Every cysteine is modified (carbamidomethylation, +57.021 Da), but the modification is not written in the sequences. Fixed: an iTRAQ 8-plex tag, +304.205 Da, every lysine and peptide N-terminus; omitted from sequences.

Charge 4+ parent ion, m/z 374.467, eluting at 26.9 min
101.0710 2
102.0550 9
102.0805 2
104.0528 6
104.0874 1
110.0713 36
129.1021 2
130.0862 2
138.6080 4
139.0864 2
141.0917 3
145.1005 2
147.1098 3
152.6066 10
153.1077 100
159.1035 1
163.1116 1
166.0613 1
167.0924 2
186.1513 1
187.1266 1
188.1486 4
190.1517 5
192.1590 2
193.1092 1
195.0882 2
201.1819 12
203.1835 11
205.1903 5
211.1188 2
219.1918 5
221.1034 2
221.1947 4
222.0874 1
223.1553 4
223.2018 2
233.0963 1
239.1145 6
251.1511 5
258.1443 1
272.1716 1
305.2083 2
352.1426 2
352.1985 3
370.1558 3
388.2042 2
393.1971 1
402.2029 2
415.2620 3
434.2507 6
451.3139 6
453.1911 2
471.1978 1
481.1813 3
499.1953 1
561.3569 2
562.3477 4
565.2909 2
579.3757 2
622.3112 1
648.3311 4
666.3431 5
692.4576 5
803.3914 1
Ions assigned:
imm Q: 101.0710
imm E: 102.0550
imm M: 104.0528
imm H: 110.0713
int MTH-H2O: 352.1426
int THL: 352.1985
int MTH: 370.1558
b4-H2O²⁺: 393.1971
b4²⁺: 402.2029
y4²⁺: 415.2620
b1: 434.2507
y1: 451.3139
y2-NH3: 562.3477
b2: 565.2909
y2: 579.3757
b3-H2O: 648.3311
b3: 666.3431
y3: 692.4576
b4: 803.3914
Putative peptide: EMTHLQK
Estimated confidence: very high
Elemental formula: C51[13C]14H111N17[15N]2O18S | Calculated monoisotopic mass: 1493.8486 Da | Backbone bonds with an ion: 6 of 6 | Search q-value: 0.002 | Source protein: Structural maintenance of chromosomes protein (SMC1A, A0A452DY79) | Protein positions: 859-865 | Measured neutral mass: 1493.839 Da

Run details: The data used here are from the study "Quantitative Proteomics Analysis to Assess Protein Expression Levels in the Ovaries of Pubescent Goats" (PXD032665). Sample source (organism): Capra hircus. Recorded for this sample: strain: Anhui white goat; material: ovary; itraq mix: prepubertal and pubertal ovaries. Enzyme: trypsin. The instrument in this experiment was Q Exactive HF.